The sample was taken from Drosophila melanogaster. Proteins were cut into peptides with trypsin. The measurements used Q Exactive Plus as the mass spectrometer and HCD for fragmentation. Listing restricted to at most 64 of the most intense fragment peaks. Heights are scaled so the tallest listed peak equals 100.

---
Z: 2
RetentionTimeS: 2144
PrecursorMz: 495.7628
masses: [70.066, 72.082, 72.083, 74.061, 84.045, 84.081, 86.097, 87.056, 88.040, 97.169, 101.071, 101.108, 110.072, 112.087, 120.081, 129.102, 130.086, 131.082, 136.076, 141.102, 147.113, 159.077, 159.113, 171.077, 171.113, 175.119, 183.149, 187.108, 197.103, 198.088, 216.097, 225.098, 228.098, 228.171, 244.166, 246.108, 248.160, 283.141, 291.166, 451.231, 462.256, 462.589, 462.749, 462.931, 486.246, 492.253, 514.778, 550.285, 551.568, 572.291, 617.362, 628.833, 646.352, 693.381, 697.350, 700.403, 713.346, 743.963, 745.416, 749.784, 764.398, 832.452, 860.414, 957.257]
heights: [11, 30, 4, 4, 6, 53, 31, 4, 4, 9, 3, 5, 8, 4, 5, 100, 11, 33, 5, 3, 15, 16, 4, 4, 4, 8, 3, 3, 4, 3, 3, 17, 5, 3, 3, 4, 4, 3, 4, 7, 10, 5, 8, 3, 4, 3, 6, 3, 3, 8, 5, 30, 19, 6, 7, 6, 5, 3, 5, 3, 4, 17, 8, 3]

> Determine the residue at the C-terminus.
K (lysine).

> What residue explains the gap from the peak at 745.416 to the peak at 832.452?
Between the peaks lies a gap of 87.036, matching serine (S), for which the residue mass is 87.032.

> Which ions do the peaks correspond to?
{"y(1)": 147.11, "y(3)": 291.17, "y(6)": 646.35, "y(7)": 745.42, "y(8)": 832.45, "b(2)": 159.08, "b(3)": 246.11, "y(1)-H2O": 129.10, "y(1)-NH3": 130.09, "b(3)-H2O": 228.10, "a(2)": 131.08, "immonium V": 72.08, "immonium Q-NH3": 84.05, "immonium K-NH3": 84.08, "immonium L/I": 86.10, "immonium N": 87.06, "immonium Q": 101.07, "immonium K": 101.11}

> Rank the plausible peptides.
SASVNLQGSK, 0.99

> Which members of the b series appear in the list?
b2 and b3.

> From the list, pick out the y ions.
y1, y3, y6, y7 and y8.

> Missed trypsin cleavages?
None were missed.

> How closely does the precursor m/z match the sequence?
Theory gives m/z 495.7644; the error is then -3.2 ppm.